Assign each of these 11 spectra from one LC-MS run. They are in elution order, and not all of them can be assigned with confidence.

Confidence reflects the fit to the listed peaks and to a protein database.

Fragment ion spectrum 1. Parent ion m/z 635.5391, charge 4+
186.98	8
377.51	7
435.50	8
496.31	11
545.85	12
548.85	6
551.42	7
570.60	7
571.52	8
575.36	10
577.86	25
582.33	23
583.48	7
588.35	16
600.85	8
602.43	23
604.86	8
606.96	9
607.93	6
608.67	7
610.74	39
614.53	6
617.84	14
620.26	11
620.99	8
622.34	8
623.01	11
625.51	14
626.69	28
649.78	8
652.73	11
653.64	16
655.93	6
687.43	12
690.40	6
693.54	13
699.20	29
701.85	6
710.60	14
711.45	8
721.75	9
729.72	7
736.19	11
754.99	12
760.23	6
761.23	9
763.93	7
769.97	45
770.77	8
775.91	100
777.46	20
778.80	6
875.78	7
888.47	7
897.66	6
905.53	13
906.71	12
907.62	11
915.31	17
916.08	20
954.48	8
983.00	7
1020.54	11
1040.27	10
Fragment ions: 575.36 (y5), 690.40 (y6), 777.46 (y7), 905.53 (y8), 1020.54 (y9), 915.31 (y17++), 610.74 (y17+++), 699.20 (y19+++), 775.91 (y21+++), 582.33 (b5), 710.60 (b6), 652.73 (b12++), 545.85 (b15+++), 983.00 (b18++), 1040.27 (b19++), 888.47 (y8-NH3), 769.97 (y21-H2O+++), 583.48 (b5 iso1), 711.45 (b6 iso1)
Ranked matches:
1) DVTEHKPSASN[+0.9840]HSQDQSDNLSNK | likely
2) DVTEHKPSASNHSQ[+0.9840]DQSDNLSNK | unlikely

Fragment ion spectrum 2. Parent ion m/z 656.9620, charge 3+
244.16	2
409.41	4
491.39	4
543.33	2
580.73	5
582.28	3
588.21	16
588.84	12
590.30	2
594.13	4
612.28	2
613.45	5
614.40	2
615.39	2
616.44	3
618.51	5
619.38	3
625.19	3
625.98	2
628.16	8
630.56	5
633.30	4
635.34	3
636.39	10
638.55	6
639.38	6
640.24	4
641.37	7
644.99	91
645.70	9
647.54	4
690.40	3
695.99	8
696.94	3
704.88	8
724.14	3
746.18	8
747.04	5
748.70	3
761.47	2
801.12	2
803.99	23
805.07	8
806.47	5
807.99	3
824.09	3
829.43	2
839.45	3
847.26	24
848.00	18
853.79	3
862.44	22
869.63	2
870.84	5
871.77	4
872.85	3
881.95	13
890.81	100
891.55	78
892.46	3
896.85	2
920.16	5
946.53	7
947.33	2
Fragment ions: 588.21 (y10++), 803.99 (y14++), 847.26 (y15++), 890.81 (y16++), 881.95 (y16-H2O++)
Ranked matches:
1) STSSDTSEELN[+0.9840]SQDSPRK | likely
2) STSSDTSEELNSQ[+0.9840]DSPRK | unlikely

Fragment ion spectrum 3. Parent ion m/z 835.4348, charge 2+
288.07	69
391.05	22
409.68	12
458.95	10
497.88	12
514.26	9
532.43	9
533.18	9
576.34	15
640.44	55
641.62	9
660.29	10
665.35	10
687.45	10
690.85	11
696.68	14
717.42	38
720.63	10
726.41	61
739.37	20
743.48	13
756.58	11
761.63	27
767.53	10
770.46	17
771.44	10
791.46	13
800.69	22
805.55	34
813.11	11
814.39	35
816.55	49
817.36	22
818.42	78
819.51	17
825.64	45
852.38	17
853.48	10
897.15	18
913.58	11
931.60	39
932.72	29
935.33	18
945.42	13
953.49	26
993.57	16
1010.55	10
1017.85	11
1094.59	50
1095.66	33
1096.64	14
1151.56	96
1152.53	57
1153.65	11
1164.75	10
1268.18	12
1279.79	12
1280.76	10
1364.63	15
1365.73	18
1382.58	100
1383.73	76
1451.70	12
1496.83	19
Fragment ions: 288.07 (y2), 717.42 (y5), 818.42 (y6), 931.60 (y7), 1094.59 (y8), 1151.56 (y9), 1279.79 (y10), 640.44 (y10++), 1451.70 (y12), 726.41 (y12++), 391.05 (b4), 739.37 (b7), 852.38 (b8), 953.49 (b9), 1382.58 (b12), 514.26 (y4-H2O), 1364.63 (b12-H2O), 576.34 (b6 or y9++), 819.51 (y6 iso1), 853.48 (b8 iso1), 932.72 (y7 iso1), 1095.66 (y8 iso1), 1152.53 (y9 iso1), 1280.76 (y10 iso1), 1383.73 (b12 iso1)
Ranked matches:
1) FAGDKGYLTK[+57.0215]EDLR | likely

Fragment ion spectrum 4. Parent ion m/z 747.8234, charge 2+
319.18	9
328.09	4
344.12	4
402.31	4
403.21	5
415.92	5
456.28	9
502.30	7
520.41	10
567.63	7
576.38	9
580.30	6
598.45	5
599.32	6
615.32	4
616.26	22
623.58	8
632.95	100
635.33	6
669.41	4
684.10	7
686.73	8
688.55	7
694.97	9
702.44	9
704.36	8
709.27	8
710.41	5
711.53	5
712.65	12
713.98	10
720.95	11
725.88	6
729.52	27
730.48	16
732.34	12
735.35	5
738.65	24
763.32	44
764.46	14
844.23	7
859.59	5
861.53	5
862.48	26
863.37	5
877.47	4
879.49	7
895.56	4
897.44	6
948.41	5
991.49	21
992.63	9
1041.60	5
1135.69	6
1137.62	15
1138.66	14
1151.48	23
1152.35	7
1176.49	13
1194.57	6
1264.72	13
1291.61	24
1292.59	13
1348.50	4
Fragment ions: 319.18 (y3), 456.28 (y4), 616.26 (y5), 763.32 (y6), 862.48 (y7), 991.49 (y8), 1151.48 (y9), 576.38 (y9++), 1264.72 (y10), 632.95 (y10++), 344.12 (b3), 732.34 (b6), 879.49 (b7), 1176.49 (b9), 1291.61 (b10), 1348.50 (b11), 599.32 (y5-NH3), 615.32 (b5-H2O), 861.53 (b7-H2O), 704.36 (a6), 738.65 (precursor-H2O++), 764.46 (y6 iso1), 863.37 (y7 iso1), 992.63 (y8 iso1), 1152.35 (y9 iso1), 1292.59 (b10 iso1)
Ranked matches:
1) TELC[+57.0215]EVFC[+57.0215]HN[+0.9840]GK | confident
Monoisotopic mass: 1493.6279 Da
Error: +2.9 ppm
Intensity explained: 60%
Order taken from the database: T1-E2

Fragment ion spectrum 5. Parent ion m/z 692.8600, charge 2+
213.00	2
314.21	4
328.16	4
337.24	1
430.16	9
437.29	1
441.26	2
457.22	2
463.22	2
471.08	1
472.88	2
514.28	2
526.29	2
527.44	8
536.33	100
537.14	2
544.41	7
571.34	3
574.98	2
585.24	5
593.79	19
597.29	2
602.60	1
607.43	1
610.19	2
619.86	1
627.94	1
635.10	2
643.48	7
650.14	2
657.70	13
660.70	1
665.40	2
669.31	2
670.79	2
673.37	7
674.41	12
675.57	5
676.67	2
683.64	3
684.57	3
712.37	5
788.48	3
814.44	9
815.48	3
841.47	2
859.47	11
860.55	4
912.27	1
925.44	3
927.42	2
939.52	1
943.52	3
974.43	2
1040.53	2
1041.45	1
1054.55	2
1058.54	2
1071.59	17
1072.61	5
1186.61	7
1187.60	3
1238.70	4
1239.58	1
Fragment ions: 544.41 (y4), 673.37 (y5), 788.48 (y6), 859.47 (y7), 430.16 (y7++), 1071.59 (y9), 536.33 (y9++), 1186.61 (y10), 593.79 (y10++), 643.48 (y11++), 314.21 (b3), 526.29 (b5), 597.29 (b6), 712.37 (b7), 1238.70 (b11), 860.55 (y7 iso1), 1072.61 (y9 iso1), 1187.60 (y10 iso1), 1239.58 (b11 iso1)
Ranked matches:
1) VVDPDADERLQK | confident
Monoisotopic mass: 1383.6994 Da
Error: +4.4 ppm
Intensity explained: 63%
Order taken from the database: P4-D5, R9-Q11

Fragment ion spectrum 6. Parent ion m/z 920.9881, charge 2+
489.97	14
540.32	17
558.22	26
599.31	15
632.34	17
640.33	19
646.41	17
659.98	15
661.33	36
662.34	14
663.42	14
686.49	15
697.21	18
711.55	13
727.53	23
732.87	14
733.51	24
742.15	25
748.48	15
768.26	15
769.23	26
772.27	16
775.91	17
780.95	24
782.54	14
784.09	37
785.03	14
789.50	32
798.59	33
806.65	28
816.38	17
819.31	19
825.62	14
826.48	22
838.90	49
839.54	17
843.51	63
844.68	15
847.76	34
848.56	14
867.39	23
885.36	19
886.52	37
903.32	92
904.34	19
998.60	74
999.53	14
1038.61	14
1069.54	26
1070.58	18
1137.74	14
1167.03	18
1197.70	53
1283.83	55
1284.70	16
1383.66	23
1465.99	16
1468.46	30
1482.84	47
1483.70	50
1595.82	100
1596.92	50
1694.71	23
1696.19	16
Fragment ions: 772.27 (y7), 843.51 (y8), 1283.83 (y12), 558.22 (b5), 885.36 (b8), 998.60 (b9), 1069.54 (b10), 1197.70 (b11), 1383.66 (b13), 1482.84 (b14), 1595.82 (b15), 798.59 (b15++), 826.48 (y8-NH3), 540.32 (b5-H2O), 867.39 (b8-H2O), 844.68 (y8 iso1), 999.53 (b9 iso1), 1070.58 (b10 iso1), 1284.70 (y12 iso1), 1483.70 (b14 iso1), 1596.92 (b15 iso1)
Ranked matches:
1) AQETKPETLAQGEVIVQ | confident
Monoisotopic mass: 1839.9578 Da
Error: +2.1 ppm
Intensity explained: 44%
Order taken from the database: A1-K5, P6-T8, G12-E13, V16-Q17

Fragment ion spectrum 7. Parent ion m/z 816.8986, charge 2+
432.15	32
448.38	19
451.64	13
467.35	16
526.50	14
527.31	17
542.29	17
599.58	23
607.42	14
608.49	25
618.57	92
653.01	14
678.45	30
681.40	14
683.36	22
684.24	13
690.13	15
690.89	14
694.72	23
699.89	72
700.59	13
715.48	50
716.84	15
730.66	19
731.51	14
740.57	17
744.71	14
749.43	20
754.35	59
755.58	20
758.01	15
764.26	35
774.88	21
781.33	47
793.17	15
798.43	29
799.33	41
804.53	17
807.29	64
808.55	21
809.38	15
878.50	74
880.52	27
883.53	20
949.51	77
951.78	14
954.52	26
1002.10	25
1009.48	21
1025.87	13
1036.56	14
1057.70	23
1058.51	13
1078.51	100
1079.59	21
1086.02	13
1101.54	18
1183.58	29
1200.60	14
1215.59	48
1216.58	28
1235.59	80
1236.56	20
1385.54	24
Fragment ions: 432.15 (y4), 678.45 (y6), 749.43 (y7), 878.50 (y8), 949.51 (y9), 1078.51 (y10), 1215.59 (y11), 608.49 (y11++), 715.48 (y13++), 781.33 (y14++), 683.36 (b6), 754.35 (b7), 883.53 (b8), 954.52 (b9), 1101.54 (b10), 1200.60 (b11), 807.29 (precursor-H2O++), 684.24 (b6 iso1), 1079.59 (y10 iso1), 1216.58 (y11 iso1)
Ranked matches:
1) AMTLHEAEAFVGAER selected as M+1 | confident
Monoisotopic mass: 1630.7773 Da
Intensity explained: 44%
Order taken from the database: T3-L4, G12-R15

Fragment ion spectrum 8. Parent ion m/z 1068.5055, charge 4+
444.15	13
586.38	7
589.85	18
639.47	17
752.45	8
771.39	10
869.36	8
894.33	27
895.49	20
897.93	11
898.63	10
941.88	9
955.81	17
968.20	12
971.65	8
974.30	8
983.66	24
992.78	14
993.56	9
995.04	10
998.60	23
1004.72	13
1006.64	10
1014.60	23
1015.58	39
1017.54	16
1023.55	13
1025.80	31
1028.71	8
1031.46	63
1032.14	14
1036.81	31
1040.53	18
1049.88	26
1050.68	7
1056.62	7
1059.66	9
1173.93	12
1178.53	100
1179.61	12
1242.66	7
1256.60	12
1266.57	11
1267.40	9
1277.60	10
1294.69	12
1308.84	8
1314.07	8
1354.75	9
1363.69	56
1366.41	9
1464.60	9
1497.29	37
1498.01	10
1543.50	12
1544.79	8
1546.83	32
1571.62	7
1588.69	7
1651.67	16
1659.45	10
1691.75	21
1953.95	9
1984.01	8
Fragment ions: 968.20 (y8), 1178.53 (y10), 589.85 (y10++), 1277.60 (y11), 639.47 (y11++), 1544.79 (y14), 898.63 (b8), 771.39 (b15++), 1256.60 (b24++), 1314.07 (b25++), 1363.69 (b26++), 941.88 (b27+++), 1497.29 (b29++), 998.60 (b29+++), 1546.83 (b30++), 1031.46 (b30+++), 1651.67 (b32++), 1173.93 (b34+++), 1266.57 (b36+++), 1984.01 (b38++), 1691.75 (b17-H2O), 1017.54 (b20-H2O++), 1354.75 (b26-H2O++), 1179.61 (y10 iso1)
Ranked matches:
1) RSDGKPEQTAVEDAGPAEVNEEDSDVPAVVPLSEYDAVER selected as M+1 | probable
Monoisotopic mass: 4268.9833 Da
Intensity explained: 49%
Order taken from the database: R1-Q8, T9-G15, P16-S24, A28-V29, P31-L32, S33-E34, Y35-D36, A37-V38, E39-R40

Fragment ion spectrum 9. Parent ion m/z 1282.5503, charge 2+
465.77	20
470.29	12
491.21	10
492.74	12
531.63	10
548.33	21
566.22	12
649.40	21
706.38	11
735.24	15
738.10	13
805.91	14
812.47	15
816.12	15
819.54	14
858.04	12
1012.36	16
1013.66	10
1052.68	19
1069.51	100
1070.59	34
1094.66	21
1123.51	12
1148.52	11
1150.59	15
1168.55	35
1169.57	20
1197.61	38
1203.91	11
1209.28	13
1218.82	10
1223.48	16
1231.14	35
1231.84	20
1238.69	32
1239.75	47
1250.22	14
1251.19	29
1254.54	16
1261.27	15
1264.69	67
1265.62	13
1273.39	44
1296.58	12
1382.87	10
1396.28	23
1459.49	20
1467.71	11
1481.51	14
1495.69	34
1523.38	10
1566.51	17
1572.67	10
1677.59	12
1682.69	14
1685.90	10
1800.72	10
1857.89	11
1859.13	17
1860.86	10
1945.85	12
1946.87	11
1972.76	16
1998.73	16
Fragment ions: 548.33 (y4), 706.38 (y6), 1069.51 (y9), 1168.55 (y10), 1239.75 (y11), 816.12 (y14++), 1860.86 (y16), 1495.69 (b12), 1945.85 (b16), 1998.73 (b17-H2O), 1467.71 (a12), 1150.59 (a9 or y10-H2O), 1273.39 (precursor-H2O++), 1070.59 (y9 iso1), 1169.57 (y10 iso1), 1946.87 (b16 iso1)
Ranked matches:
1) VYDYYETDEFAVAEYSAPC[+57.0215]SK[+57.0215] | possible
2) VYDYYETDEFAVAE[+57.0215]YSAPC[+57.0215]SK | unlikely

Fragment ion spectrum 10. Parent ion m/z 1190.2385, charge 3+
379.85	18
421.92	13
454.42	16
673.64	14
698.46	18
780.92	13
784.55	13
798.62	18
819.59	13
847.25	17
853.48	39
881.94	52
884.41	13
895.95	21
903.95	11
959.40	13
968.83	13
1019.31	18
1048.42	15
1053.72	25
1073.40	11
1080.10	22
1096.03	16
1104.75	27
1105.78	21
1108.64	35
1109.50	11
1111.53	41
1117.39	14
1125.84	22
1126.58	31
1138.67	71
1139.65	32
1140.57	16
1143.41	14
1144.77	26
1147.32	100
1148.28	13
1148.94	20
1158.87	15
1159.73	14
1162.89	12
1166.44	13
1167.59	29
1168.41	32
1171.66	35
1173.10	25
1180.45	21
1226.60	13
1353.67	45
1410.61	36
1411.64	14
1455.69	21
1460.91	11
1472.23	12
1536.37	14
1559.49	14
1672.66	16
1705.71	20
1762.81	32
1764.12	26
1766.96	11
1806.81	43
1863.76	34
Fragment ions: no assignments
Ranked matches: no confident match

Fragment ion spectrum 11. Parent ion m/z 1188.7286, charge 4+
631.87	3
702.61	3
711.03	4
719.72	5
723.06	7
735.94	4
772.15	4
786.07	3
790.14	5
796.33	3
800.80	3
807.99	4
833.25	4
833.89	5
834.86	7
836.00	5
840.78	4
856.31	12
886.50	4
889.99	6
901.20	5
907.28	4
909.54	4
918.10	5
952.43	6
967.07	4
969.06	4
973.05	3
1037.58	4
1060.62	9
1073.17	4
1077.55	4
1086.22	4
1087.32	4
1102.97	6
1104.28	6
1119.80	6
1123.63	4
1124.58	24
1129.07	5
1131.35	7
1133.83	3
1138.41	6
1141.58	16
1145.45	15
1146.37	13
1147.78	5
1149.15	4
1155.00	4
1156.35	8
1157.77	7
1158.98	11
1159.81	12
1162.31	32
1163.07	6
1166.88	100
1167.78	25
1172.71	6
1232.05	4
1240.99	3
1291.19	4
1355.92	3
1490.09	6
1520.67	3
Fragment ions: 772.15 (y7), 901.20 (y8), 723.06 (b6), 1158.98 (b9), 1156.35 (b18++)
Ranked matches:
1) FC[+57.0215]SEAQFEC[+57.0215]QNHRC[+57.0215]ISKQWLC[+57.0215]DGSDDC[+57.0215]GDGSDEAAHC[+57.0215]EGK selected as M+1 | unlikely

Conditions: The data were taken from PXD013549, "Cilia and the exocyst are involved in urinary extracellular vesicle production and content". Organism of origin: Canis lupus familiaris. The study asks how the exocyst subunit Exoc5, needed for ciliogenesis, affects the number and protein content of extracellular vesicles released by kidney tubule (MDCK) cells. Vesicles from control, Exoc5 knockdown and EXOC5 overexpressing MDCK cells, each in triplicate, were analysed by shotgun proteomics. The sample: strain: MDCK; material: extracellular vesicles from conditioned medium; medium: MEM with 5% exosome-depleted FBS; extract: ultracentrifugation pellet, tryptic digest. Digest: trypsin. Instrument used: LTQ Orbitrap Elite. Fragment m/z values are accurate only to about 0.5.